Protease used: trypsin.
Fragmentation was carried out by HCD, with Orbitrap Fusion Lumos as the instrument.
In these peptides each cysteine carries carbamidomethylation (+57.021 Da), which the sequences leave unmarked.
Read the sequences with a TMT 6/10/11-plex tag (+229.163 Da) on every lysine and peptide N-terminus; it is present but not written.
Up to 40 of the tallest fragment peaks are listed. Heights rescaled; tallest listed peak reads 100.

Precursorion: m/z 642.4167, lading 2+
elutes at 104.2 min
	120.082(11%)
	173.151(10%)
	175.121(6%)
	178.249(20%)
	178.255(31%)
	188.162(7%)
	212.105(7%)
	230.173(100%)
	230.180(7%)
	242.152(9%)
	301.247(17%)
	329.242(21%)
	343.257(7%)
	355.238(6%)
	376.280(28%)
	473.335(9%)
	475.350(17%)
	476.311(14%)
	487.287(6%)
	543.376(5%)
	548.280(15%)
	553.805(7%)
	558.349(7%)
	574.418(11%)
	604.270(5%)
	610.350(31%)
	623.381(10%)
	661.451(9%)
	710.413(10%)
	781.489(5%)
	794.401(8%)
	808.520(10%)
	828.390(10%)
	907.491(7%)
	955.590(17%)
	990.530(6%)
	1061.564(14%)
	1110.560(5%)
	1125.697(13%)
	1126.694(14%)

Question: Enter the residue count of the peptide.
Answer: The peptide is 7 residues long.

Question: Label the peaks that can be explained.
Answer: {"376.280": "y1 +K", "475.350": "y2 +V", "574.418": "y3 +V", "661.451": "y4 +S", "808.520": "y5 +F", "955.590": "y6 +F", "329.242": "b1 +V", "476.311": "b2 +F", "623.381": "b3 +F", "710.413": "b4 +S", "301.247": "a1", "120.082": "imm. F", "230.173": "tag ion"}

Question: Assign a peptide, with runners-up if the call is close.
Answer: VFFSVVK
Reliability: 0.99